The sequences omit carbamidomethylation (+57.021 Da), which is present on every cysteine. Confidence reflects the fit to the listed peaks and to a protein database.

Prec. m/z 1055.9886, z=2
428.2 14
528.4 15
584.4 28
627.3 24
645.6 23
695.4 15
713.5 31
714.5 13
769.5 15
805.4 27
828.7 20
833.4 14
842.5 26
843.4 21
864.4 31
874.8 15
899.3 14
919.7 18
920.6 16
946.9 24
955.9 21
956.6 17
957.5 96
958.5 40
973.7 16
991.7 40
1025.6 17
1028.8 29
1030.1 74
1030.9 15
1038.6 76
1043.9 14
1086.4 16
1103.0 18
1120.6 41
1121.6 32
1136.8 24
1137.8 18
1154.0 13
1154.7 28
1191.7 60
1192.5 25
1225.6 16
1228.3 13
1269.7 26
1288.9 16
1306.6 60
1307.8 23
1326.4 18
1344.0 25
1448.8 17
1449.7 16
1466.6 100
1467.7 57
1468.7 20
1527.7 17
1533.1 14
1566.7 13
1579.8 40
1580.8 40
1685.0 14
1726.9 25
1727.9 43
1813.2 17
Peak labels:
y4: 428.2
y6: 584.4
y7: 713.5
y8: 842.5
y9: 957.5
y10: 1120.6
y11: 1191.7
y12: 1306.6
y13: 1466.6
y14: 1579.8
y15: 1726.9
b6: 645.6
b7: 805.4
b9: 991.7
b10: 1154.7
b11: 1269.7
b13: 1527.7
b16: 1813.2
y7-H2O: 695.4
y13-H2O: 1448.8
b6-H2O: 627.3
b9-H2O: 973.7
b10-H2O: 1136.8
b14-H2O: 1566.7
y7 iso1: 714.5
y9 iso1: 958.5
y10 iso1: 1121.6
b10-H2O iso1: 1137.8
y11 iso1: 1192.5
y12 iso1: 1307.8
y13-H2O iso1: 1449.7
y13 iso1: 1467.7
y14 iso1: 1580.8
Best candidate: VTLAFLCDAYDEEGVEGSK(+8.01) (99%)
Modifications: a heavy SILAC label on K19; Molecular formula: C85[13C]6H139N19[15N]2O34S; Theoretical neutral mass: 2109.9656 Da; Error: -1.4 ppm; Explained intensity: 61%; Cleavages seen: 12 of 18; Protein: Glycine--tRNA ligase (glyQS, A6QHA8); Location: 338-356; Organism: Staphylococcus aureus

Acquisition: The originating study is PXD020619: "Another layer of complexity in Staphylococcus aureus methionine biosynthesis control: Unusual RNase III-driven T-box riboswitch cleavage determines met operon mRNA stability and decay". The biological material was derived from Staphylococcus aureus subsp. aureus str. Newman. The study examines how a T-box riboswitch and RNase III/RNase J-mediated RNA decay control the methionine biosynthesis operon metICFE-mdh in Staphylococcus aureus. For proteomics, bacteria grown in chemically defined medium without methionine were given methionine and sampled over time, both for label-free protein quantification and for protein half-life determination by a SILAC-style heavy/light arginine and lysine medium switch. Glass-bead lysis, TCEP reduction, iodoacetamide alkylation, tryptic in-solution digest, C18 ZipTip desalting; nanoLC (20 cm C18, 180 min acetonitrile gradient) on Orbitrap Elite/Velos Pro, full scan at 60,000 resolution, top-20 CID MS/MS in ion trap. Conditions of this sample: strain: Newman; material: cells; medium: chemically defined medium without methionine; treatment: methionine addition after methionine deprivation; dose: 10 mM methionine. Enzyme used for proteolysis: trypsin. Fragment tolerance: 0.5 m/z.